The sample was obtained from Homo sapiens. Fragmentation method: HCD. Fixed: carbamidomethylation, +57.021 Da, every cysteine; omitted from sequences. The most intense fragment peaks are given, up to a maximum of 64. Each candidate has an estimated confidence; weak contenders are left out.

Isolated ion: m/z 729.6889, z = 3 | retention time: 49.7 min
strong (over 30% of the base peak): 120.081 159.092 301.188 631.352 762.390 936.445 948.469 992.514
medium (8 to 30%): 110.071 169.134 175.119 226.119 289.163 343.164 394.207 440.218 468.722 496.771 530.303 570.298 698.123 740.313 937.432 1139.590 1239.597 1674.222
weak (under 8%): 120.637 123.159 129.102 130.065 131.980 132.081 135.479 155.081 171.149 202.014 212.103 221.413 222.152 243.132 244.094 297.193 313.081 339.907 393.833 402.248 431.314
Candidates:
#1 VSGPGLLEEDNQWMTQINR, probability 0.90
Formula: C93H147N27O32S | Precursor error: +1.0 ppm | Order not shown by the fragments: V1-Q12
Assigned peaks:
* 175.119 = y1
* 289.163 = y2
* 402.248 = y3
* 530.303 = y4
* 631.352 = y5
* 762.390 = y6
* 948.469 = y7
* 1239.597 = b12
* 226.119 = b3-H2O
* 155.081 = int GP
* 212.103 = int GPG
* 243.132 = int LE
* 159.092 = immonium W